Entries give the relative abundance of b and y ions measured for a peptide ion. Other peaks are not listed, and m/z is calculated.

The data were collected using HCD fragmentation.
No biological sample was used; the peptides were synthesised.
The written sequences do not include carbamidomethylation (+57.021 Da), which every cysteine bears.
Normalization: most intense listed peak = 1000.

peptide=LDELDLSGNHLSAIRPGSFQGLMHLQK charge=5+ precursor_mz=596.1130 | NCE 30
147.11  132 y1+
229.12  1000 b2+
263.16  59 y4++
275.17  132 y2+
328.68  44 y5++
358.16  412 b3+
388.26  132 y3+
413.73  44 y7++
471.24  44 b4+
525.31  191 y4+
586.27  44 b5+
590.65  15 y16+++
596.98  29 b17+++
623.32  74 y11++
656.35  294 y5+
671.85  74 y12++
674.04  118 y18+++
731.06  206 y20+++
749.90  44 y13++
760.07  971 y21+++
769.44  74 y6+
797.76  412 y22+++
806.44  59 y14++
826.46  279 y7+
836.10  794 y23+++
841.96  74 y15++
873.80  279 y24+++
885.48  353 y16++
942.02  191 y17++
1010.55  44 y18++
1096.08  29 y20++
1342.69  15 y12+

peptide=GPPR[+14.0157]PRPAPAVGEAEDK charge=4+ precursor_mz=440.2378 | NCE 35
147.11  130 y1+
155.08  100 b2+
262.14  300 y2+
338.21  10 b6++
391.18  80 y3+
422.25  440 b4+
462.22  260 y4+
470.78  90 b9++
506.30  1000 b10++
555.83  40 b11++
584.34  140 b12++
591.26  40 y5+
648.28  290 y6+
648.86  40 b13++
747.35  10 y7+

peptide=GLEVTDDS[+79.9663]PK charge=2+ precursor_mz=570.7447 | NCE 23
147.11  60 y1+
171.11  470 b2+
300.16  440 b3+
371.64  130 y6++
399.22  180 b4+
411.16  40 y3+
485.69  140 y8++
500.27  60 b5+
526.19  70 y4+
641.22  240 y5+
742.27  1000 y6+
841.33  760 y7+
970.38  620 y8+